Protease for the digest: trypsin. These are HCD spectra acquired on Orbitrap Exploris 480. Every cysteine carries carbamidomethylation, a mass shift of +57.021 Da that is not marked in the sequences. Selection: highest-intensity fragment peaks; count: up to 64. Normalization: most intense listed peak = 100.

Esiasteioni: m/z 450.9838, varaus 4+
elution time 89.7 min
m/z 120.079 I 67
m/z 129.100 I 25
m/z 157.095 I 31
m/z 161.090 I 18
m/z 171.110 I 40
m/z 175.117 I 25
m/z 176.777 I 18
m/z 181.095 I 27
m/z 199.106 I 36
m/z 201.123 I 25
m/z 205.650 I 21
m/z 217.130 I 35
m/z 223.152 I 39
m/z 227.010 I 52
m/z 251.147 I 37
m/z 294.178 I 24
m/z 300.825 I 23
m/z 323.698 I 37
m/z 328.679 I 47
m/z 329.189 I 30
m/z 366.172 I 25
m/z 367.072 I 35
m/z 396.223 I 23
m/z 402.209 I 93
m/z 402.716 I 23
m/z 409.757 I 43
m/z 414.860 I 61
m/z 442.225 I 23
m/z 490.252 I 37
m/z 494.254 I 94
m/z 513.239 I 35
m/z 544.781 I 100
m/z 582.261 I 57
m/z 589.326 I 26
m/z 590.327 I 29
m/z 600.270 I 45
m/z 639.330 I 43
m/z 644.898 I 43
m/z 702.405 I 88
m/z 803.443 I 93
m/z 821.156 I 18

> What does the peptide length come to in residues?
17 residues in total.

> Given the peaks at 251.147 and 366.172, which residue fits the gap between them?
They sit 115.025 apart, and that matches aspartate (D) (residue mass 115.027).

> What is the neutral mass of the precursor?
The neutral mass is 1799.906 Da, from (m/z − 1.00728) × 4.

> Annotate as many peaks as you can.
y1 +R	175.117
y3 +PG	329.189
y7^2	328.679
y8^2 +F	402.209
y9^3 +P	300.825
y10^2 +S	494.254
y11^2 +T	544.781
b2 +HI	251.147
b3 +D	366.172
b4 +F	513.239
b5 +S	600.270
y7-NH3	639.330
y9-NH3^2	442.225
b5-H2O	582.261
a2	223.152
int(SL)	201.123
immonium F	120.079

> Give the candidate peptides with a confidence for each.
HIDFSLTSPFGGGRPGR (almost certain)